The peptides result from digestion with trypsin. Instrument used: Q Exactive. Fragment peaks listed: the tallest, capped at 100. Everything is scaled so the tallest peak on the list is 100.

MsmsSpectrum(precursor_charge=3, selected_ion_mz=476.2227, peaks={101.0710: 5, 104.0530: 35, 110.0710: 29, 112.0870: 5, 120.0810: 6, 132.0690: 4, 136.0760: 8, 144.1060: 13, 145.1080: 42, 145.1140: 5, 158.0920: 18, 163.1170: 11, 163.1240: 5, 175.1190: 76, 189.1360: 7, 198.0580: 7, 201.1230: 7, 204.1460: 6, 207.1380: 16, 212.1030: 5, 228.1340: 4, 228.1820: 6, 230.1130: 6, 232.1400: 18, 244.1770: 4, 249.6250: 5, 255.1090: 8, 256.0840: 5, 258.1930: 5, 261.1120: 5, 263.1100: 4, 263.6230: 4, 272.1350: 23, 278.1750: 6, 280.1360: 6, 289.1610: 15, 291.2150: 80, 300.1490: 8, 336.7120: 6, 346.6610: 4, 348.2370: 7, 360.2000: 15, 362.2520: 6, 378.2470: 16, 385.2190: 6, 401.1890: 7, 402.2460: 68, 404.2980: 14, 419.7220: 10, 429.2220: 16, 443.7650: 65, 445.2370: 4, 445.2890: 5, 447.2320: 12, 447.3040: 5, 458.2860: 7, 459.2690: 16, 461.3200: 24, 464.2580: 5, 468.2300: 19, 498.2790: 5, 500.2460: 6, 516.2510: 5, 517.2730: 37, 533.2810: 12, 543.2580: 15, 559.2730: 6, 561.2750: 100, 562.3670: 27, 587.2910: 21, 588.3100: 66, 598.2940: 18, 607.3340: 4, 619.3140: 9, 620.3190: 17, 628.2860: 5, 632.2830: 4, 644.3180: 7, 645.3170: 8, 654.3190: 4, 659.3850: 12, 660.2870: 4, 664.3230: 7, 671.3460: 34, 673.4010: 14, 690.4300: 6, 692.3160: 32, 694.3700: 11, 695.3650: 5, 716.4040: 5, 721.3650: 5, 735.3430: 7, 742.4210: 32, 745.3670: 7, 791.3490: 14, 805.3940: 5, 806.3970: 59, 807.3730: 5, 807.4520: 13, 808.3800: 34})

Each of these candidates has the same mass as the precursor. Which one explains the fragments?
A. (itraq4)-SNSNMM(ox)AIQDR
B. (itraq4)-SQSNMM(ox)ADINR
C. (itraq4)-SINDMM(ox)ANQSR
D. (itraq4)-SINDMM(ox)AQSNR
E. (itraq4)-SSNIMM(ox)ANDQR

(B)
Matched b and y ions stand at 2 for A, 11 for B, 3 for C, 4 for D and 2 for E.

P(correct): 99%
Fragment annotation: {"imm(Q)": 101.0710, "imm(M)": 104.0530, "imm(R-NH3)": 112.0870, "cleaved tag": 145.1080, "y1-NH3": 158.0920, "y1": 175.1190, "a1": 204.1460, "b1": 232.1400, "y2-NH3": 272.1350, "y2": 289.1610, "b2": 360.2000, "y3-NH3": 385.2190, "y3": 402.2460, "b3-H2O": 429.2220, "b3": 447.2320, "y4-NH3": 500.2460, "y4": 517.2730, "a4": 533.2810, "b4": 561.2750, "y5": 588.3100, "a5": 664.3230, "y6-CH4SO": 671.3460, "b5": 692.3160, "y6": 735.3430}